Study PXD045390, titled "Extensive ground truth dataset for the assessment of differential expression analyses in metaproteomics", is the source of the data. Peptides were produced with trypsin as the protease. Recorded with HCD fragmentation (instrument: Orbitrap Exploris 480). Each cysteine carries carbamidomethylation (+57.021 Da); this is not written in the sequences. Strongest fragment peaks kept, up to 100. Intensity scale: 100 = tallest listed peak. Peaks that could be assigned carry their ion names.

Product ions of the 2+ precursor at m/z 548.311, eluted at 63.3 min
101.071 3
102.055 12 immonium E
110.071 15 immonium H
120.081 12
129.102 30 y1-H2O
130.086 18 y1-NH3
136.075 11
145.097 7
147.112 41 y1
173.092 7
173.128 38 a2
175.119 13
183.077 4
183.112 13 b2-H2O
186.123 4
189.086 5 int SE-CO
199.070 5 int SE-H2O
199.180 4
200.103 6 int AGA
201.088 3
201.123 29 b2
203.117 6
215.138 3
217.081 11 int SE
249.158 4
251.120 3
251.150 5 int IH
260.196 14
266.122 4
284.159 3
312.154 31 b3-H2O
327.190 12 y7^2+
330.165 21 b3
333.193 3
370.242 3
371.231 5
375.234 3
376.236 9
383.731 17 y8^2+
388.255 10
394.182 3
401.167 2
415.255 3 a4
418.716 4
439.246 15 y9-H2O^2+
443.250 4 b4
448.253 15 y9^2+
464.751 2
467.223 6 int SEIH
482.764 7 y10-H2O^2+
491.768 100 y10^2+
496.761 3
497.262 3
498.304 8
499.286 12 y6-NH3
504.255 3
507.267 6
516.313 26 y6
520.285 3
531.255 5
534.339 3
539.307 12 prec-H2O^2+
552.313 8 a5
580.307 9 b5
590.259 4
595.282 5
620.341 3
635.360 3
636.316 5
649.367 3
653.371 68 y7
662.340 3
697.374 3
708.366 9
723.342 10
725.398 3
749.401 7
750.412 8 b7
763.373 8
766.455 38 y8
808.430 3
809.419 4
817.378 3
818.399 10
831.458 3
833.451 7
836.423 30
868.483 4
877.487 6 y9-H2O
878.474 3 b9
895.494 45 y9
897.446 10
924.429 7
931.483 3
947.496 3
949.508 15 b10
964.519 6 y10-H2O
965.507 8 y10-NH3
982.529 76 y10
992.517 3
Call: LSEIHAVAGAK, near certain
PTMs: none
Theoretical neutral mass: 1094.6084 Da
Backbone bonds with an ion: 8 of 10
From protein: GMC family oxidoreductase (GUK36_41205, A0A6P0DVD3)
Organism: Rhizobium leguminosarum
Precursor neutral mass: 1094.607 Da